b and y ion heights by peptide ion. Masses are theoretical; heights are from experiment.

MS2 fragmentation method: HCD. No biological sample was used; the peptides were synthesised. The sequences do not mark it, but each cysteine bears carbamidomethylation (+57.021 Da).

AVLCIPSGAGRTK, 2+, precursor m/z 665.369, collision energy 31
	773.426=100 y_8
	444.228=17 b_4
	886.510=12 y_9
	171.113=12 b_2
	580.316=11 y_11++
	1046.541=11 y_10
	284.197=8 b_3
	147.113=6 y_1
	387.217=6 y_8++
	1159.625=5 y_11
	523.774=3 y_10++
	557.312=3 b_5
	676.374=3 y_7
	589.342=3 y_6

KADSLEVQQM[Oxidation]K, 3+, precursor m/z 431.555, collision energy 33
	644.325=100 b_6
	515.282=91 b_5
	147.113=74 y_1
	402.198=63 b_4
	294.148=62 y_2
	550.265=42 y_4
	422.207=29 y_3
	315.166=28 b_3
	649.334=27 y_5
	258.145=16 b_5++
	200.139=14 b_2
	743.393=9 b_7
	778.376=6 y_6
	275.636=6 y_4++
	325.171=5 y_5++

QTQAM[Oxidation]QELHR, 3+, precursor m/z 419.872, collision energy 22
	450.721=100 y_7++
	415.203=45 y_6++
	425.262=27 y_3
	514.751=27 y_8++
	312.178=17 y_2
	565.275=16 y_9++
	554.305=15 y_4
	682.363=13 y_5
	175.119=12 y_1
	341.685=11 y_5++
	213.135=7 y_3++
	230.114=7 b_2
	277.656=3 y_4++
	429.209=3 b_4
	576.245=3 b_5
	900.436=2 y_7
	829.398=1 y_6
	704.303=1 b_6
	156.593=1 y_2++

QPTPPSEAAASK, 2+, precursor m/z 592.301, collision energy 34
	429.222=100 y_9++
	760.384=59 y_8
	857.436=48 y_9
	147.113=21 y_1
	958.484=20 y_10
	380.695=18 y_8++
	234.145=16 y_2
	663.331=12 y_7
	447.256=8 y_5
	376.219=8 y_4
	305.182=8 y_3
	576.299=6 y_6
	226.119=6 b_2
	479.746=3 y_10++
	327.166=2 b_3
	1055.537=2 y_11